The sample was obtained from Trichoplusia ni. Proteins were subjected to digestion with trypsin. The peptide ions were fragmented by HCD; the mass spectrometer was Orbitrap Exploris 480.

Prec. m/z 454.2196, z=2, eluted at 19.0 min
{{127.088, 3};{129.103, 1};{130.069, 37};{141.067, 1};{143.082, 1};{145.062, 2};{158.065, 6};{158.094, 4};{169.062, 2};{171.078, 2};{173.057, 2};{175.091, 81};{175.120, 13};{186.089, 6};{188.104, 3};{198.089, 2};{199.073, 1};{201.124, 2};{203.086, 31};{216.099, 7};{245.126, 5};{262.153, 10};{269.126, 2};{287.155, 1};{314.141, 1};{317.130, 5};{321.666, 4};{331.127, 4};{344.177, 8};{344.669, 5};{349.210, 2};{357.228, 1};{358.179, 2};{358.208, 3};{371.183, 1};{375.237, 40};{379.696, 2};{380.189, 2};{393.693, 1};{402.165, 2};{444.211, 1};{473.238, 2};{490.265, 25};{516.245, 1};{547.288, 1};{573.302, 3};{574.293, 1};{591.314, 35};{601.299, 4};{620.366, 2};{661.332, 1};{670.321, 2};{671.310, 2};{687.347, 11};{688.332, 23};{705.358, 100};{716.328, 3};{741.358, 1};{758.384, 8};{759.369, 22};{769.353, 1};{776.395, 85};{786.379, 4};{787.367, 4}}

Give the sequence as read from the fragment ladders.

The neutral mass calculated from the precursor m/z 454.2196 and charge 2+ is 906.425 Da.

From a start of water plus a proton (19.018), the y ions read from the C-terminal end:
y1 175.120: +156.102 = R
y2 262.153: +87.033 = S
y3 375.237: +113.084 = L/I
y4 490.265: +115.028 = D
y5 591.314: +101.049 = T
y6 705.358: +114.044 = N
y7 776.395: +71.037 = A
What is left from the last y ion to MH+: 131.04 = M

For the b series, read from the N-terminus and start from a proton (1.007):
b2 203.086: +202.079 = a gap (could be A + M, or D + S, or T + T, in either order)
b3 317.130: +114.044 = N

Answer: the peptide is MANTDLSR, with calculated mass 906.423 Da. Note that the steps do not separate L from I.

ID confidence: very high, 99%
Marked peaks:
705.36: y_6
776.40: y_7
175.09: a_2
375.24: y_3
591.31: y_5
203.09: b_2
490.27: y_4
688.33: y_6-17
759.37: y_7-17
175.12: y_1
687.35: y_6-18
262.15: y_2
344.18: y_6-18^2
758.38: y_7-18
216.10: int NT
186.09: int AN
317.13: b_3
344.67: y_6-17^2
245.13: y_2-17
158.09: y_1-17
331.13: int NTD
188.10: int NT-28
573.30: y_5-18
358.21: y_3-17
473.24: y_4-17
379.70: y_7-18^2
198.09: int NT-18
380.19: y_7-17^2
402.17: int ANTD
201.12: int LS
357.23: y_3-18
444.21: int NTDL
287.16: y_5-18^2
574.29: y_5-17